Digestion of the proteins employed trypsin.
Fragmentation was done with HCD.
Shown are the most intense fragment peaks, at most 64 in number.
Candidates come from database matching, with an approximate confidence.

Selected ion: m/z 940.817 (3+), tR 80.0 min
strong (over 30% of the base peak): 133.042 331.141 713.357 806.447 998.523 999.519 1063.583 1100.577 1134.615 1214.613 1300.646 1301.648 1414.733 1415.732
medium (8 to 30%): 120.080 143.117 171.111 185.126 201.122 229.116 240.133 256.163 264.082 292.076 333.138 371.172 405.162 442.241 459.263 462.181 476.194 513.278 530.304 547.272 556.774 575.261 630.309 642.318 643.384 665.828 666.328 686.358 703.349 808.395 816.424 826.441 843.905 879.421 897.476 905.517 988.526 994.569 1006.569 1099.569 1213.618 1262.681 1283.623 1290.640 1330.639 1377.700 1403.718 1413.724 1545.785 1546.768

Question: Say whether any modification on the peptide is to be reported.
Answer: No, there is none to report.

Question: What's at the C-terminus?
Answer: R, arginine.

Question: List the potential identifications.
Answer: RFPSPTPTNNFALDGAAGTVYLAAVNR
Certainty: 99%

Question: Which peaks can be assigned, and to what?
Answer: 459.26 (y4) | 530.30 (y5) | 643.38 (y6) | 806.45 (y7) | 905.52 (y8) | 1006.57 (y9) | 1063.58 (y10) | 1134.62 (y11) | 1262.68 (y13) | 1377.70 (y14) | 201.12 (b3^2) | 686.36 (b6) | 556.77 (b10^2) | 630.31 (b11^2) | 1330.64 (b12) | 665.83 (b12^2) | 808.40 (b15^2) | 843.91 (b16^2) | 879.42 (b17^2) | 442.24 (y4-NH3) | 513.28 (y5-NH3) | 713.36 (b13-H2O^2) | 256.16 (int. LAA) | 120.08 (Imm-F) | 666.33 (b12^2 13C)

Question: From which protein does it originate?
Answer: Plexin-D1 (PLXND1, Q9Y4D7), residues 52 to 78.